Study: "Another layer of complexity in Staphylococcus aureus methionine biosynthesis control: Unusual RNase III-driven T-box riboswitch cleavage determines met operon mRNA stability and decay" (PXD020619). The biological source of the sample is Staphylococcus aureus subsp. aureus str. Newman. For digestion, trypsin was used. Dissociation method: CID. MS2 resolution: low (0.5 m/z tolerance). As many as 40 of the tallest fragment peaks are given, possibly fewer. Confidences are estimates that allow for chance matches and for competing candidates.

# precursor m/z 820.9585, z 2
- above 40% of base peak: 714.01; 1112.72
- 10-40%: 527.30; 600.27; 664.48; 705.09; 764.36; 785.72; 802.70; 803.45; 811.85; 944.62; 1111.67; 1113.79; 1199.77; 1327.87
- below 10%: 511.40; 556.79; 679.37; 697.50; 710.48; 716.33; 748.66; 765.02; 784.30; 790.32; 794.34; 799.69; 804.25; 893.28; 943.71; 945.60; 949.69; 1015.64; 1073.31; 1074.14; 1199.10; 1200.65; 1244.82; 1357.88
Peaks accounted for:
- 511.40: b6-H2O
- 664.48: y13^2
- 679.37: b8-H2O or b14^2
- 697.50: b8
- 705.09: y14-H2O^2
- 710.48: y6
- 714.01: y14^2
- 811.85: precursor-H2O^2
- 944.62: y8
- 945.60: y8 iso1
- 1015.64: y9
- 1112.72: y10
- 1113.79: y10 iso1
- 1199.77: y11
- 1200.65: y11 iso1
- 1244.82: b13
- 1327.87: y13
- 1357.88: b14
Leading candidate: ITVGASPAPHAEILEK[Label:13C(6)15N(2)] (prob. 0.99)
Modifications: a heavy SILAC label on K16 | Elemental formula: C67[13C]6H121N17[15N]2O23 | Theoretical neutral mass: 1639.9025 Da | Precursor error: -0.0 ppm | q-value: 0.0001 | Protein's organism: Staphylococcus aureus | Stretches of unproven order: I1-T2, G4-A5, P9-H10, A11-I13, E15-K16